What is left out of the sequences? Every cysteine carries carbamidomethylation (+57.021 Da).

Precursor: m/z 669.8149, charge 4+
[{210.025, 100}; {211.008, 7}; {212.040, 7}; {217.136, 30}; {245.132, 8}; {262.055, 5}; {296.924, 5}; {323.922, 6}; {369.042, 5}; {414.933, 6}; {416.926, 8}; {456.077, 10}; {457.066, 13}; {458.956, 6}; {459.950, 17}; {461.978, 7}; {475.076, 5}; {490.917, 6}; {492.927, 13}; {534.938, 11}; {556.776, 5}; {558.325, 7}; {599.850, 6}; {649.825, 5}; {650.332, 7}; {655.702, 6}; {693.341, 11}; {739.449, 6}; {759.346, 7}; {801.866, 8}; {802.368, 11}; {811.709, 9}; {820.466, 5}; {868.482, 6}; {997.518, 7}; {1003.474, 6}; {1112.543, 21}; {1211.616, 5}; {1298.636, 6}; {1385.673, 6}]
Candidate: LMGIKSEDEAGCSSVDEESYKTLK [good, 90%]
Precursor error: -0.0 ppm
Explained intensity: 34%
Bonds covered: 9 of 23
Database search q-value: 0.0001
Identified fragments:
a2	217.136
b2	245.132
y9++	556.776
y11++	649.825
y11++ iso1	650.332
y12++	693.341
y14++	801.866
y14++ iso1	802.368
y7	868.482
y8	997.518
b9	1003.474
y9	1112.543
y10	1211.616
y11	1298.636
y12	1385.673

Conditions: The study's record names Homo sapiens and Mus musculus. Peptides were generated by digestion with trypsin. Spectrometer: Q Exactive.